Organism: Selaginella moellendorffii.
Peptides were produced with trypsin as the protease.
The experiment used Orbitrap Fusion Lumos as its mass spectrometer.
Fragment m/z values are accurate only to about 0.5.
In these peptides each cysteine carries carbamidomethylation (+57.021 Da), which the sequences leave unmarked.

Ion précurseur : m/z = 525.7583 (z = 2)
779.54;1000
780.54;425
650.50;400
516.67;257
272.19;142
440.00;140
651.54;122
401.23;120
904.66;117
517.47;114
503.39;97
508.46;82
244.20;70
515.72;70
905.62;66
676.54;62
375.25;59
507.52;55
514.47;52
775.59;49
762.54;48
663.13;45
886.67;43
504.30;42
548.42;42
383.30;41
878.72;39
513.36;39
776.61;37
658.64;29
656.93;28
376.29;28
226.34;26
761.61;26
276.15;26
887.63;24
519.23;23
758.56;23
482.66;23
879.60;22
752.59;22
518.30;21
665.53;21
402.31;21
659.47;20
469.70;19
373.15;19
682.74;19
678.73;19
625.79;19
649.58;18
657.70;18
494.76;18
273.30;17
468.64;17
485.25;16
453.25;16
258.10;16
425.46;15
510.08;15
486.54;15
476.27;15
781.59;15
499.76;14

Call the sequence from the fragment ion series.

With m/z 525.7583 and charge 2+, the precursor has a neutral mass of 1049.502 Da.

y ladder (C-terminus first), start = water + proton (19.018):
y2 276.15: +257.13 = possibly A + W, or C(+57.02) + P, or E + K/Q, or R + T (order not shown)
y3 375.25: +99.10 = V
y4 503.39: +128.14 = K/Q
y5 650.50: +147.11 = F
y6 779.54: +129.04 = E
y7 878.72: +99.18 = V
Beyond the last y ion, up to the whole peptide (MH+): 171.79 = possibly A + T, or D + G (order not shown)

Start at 1.007 (a proton) and follow the b series from the N-terminus:
b(n) 272.19: +271.18 = possibly D + R (order not shown)
b(n) 401.23: +129.04 = E
b(n) 548.42: +147.19 = F
b(n) 676.54: +128.12 = K/Q
b(n) 775.59: +99.05 = V
b(n) 904.66: +129.07 = E
From the last b ion to the whole peptide (MH+ - H2O): 127.84 = K/Q

Combined: [171.79]VEF(K/Q)VE(K/Q). These steps give only the mass of each gap.

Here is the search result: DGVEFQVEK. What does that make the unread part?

Gap 171.79 -> DG (172.048)
The whole peptide comes to 1049.503 Da, against 1049.502 measured.

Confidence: 0.99
Peak identities:
| m/z | ion |
|---|---|
| 244.20 | a3 |
| 272.19 | b3 |
| 276.15 | y2 |
| 375.25 | y3 |
| 383.30 | b4-18 |
| 401.23 | b4 |
| 402.31 | b4 isotope |
| 440.00 | y7(2+) |
| 503.39 | y4 |
| 504.30 | y4 isotope |
| 516.67 | precursor-18(2+) |
| 548.42 | b5 |
| 650.50 | y5 |
| 651.54 | y5 isotope |
| 676.54 | b6 |
| 758.56 | b7-17 |
| 761.61 | y6-18 |
| 762.54 | y6-17 |
| 775.59 | b7 |
| 779.54 | y6 |
| 780.54 | y6 isotope |
| 878.72 | y7 |
| 879.60 | y7 isotope |
| 886.67 | b8-18 |
| 904.66 | b8 |
| 905.62 | b8 isotope |